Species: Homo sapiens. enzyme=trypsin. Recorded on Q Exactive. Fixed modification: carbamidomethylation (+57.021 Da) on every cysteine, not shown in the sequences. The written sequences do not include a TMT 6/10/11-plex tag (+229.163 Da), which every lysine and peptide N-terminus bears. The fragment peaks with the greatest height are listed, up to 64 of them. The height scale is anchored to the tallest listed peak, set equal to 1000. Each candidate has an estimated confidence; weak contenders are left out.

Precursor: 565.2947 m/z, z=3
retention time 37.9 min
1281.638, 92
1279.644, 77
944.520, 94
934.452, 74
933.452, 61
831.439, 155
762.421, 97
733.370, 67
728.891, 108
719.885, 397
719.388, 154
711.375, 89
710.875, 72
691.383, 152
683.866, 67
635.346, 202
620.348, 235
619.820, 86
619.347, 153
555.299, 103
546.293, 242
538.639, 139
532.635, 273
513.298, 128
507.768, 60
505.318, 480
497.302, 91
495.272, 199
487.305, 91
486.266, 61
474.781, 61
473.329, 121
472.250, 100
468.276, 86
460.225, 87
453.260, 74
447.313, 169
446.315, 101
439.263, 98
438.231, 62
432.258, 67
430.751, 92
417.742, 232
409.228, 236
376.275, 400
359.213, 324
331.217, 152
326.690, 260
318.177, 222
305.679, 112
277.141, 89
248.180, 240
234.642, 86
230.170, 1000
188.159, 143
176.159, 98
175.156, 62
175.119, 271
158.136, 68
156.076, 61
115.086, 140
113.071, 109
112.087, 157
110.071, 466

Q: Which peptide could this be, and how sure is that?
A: EHRLS(ph)AADEK
P(correct): 0.99

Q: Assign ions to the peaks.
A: y1+ at 376.275, y2+ at 505.318, y3+ at 620.348, y4+ at 691.383, y5+ at 762.421, b1+ at 359.213, b3++ at 326.690, y2-H2O+ at 487.305, y6-H3PO4+ at 831.439, y7-H3PO4+ at 944.520, y9-H3PO4++ at 619.347, b3-NH3+ at 635.346, b3-NH3++ at 318.177, b5-H3PO4++ at 417.742, b6-H3PO4++ at 453.260, b8-H3PO4++ at 546.293, a1+ at 331.217, a2+ at 468.276, prec-H3PO4+++ at 532.635, immonium H at 110.071, immonium R-NH3 at 112.087, tag ion at 230.170

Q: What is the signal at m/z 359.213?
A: m/z 359.213 is identified as b1+, representing the first residue (E), charge 1+.

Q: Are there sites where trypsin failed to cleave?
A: The count is 1, after R3.

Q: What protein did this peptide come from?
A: Transport and Golgi organization protein 1 homolog (MIA3, Q5JRA6), residues 1549 to 1558.

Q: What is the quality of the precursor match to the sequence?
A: The theoretical m/z is 565.2940, which gives an error of +1.2 ppm.